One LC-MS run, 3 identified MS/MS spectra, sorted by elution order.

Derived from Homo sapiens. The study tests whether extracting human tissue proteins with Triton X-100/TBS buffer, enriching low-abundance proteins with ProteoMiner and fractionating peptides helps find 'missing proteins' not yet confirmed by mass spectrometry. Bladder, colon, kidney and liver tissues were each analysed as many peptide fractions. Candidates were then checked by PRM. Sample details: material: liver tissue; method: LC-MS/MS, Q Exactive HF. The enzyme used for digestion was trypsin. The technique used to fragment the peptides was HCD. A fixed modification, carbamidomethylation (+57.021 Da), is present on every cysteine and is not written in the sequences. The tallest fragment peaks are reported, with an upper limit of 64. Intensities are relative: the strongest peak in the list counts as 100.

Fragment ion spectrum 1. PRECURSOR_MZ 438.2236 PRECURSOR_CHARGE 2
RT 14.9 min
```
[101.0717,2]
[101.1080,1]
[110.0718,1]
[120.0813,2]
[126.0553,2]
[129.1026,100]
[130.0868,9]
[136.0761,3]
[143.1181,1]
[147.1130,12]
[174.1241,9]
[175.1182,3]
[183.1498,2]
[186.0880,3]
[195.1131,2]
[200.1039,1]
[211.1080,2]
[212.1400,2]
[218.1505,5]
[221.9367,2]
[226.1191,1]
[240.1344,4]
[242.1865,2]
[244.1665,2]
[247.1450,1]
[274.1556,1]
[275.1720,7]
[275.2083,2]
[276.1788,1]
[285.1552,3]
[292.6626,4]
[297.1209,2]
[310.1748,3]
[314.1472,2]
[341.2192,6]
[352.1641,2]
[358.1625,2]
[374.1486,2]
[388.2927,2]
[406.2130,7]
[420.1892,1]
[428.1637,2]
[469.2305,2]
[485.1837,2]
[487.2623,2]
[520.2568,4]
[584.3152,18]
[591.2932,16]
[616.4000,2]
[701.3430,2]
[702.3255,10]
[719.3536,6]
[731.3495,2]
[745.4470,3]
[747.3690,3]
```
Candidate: [+43.0058]-LQANMGAK (confidence 0.99)
Measured neutral mass: 874.433 Da
Fragment ions: 129.1026 (a1), 591.2932 (y6), 147.1130 (y1), 702.3255 (y7-NH3), 130.0868 (y1-NH3), 406.2130 (y4), 275.1720 (y3), 719.3536 (y7), 218.1505 (y2), 520.2568 (y5), 285.1552 (b2), 186.0880 (int AN), 314.1472 (int QAN), 101.0717 (immonium Q), 374.1486 (int ANMG), 200.1039 (int QA), 101.1080 (immonium K)

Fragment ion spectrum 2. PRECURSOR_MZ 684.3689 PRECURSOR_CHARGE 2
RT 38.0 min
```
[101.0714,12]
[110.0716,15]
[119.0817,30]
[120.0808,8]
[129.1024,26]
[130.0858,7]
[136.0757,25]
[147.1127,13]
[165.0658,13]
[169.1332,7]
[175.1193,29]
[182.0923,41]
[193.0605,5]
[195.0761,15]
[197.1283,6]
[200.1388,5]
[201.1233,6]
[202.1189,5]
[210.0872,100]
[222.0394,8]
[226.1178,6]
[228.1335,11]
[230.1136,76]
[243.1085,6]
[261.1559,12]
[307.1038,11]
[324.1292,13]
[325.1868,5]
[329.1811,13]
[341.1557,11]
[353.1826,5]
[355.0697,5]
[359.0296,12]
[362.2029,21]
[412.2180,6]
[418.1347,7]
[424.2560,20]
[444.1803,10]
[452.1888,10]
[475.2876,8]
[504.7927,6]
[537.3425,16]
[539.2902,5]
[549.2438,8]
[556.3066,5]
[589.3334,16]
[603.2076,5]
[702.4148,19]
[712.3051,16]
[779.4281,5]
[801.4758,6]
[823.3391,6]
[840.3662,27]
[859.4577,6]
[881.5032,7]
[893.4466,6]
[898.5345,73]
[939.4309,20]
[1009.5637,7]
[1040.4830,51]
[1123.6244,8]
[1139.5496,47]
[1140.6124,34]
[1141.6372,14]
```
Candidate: [+42.0106]-GQNQPVLNITNK (confidence 0.99)
Measured neutral mass: 1366.723 Da
Fragment ions: 210.0872 (b2-H2O), 898.5345 (y8), 129.1024 (y1-H2O), 362.2029 (y3), 424.2560 (int PVLN), 702.4148 (y6), 537.3425 (int PVLNI), 589.3334 (y5), 147.1127 (y1), 324.1292 (b3-H2O), 329.1811 (int NIT), 261.1559 (y2), 101.0714 (immonium Q), 452.1888 (b4-H2O), 475.2876 (y4), 549.2438 (b5-H2O), 881.5032 (y8-NH3), 1009.5637 (y9-NH3), 130.0858 (y1-NH3), 801.4758 (y7), 893.4466 (b8), 504.7927 (y9-H2O²⁺), 325.1868 (int QPV)

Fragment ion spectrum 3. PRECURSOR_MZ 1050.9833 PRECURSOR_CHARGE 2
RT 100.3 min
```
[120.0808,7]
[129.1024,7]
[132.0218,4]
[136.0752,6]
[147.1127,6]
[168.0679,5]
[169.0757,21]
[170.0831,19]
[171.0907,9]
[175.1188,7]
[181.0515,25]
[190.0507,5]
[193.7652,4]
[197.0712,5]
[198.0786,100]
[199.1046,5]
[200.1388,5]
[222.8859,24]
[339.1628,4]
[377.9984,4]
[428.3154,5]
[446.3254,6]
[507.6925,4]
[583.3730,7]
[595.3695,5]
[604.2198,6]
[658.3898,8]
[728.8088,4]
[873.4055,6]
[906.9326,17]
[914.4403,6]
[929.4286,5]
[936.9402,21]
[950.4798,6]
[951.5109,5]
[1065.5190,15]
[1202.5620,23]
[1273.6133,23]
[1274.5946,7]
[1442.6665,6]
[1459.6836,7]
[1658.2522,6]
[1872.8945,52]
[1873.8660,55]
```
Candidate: [+42.0106]-WGNIEWAHDYELQELR (confidence 0.90)
Measured neutral mass: 2099.952 Da
Fragment ions: 1872.8945 (y15), 1273.6133 (y10), 1202.5620 (y9), 936.9402 (y15²⁺), 1065.5190 (y8), 658.3898 (y5), 1459.6836 (y11), 175.1188 (y1), 1442.6665 (y11-NH3), 950.4798 (y7), 136.0752 (immonium Y)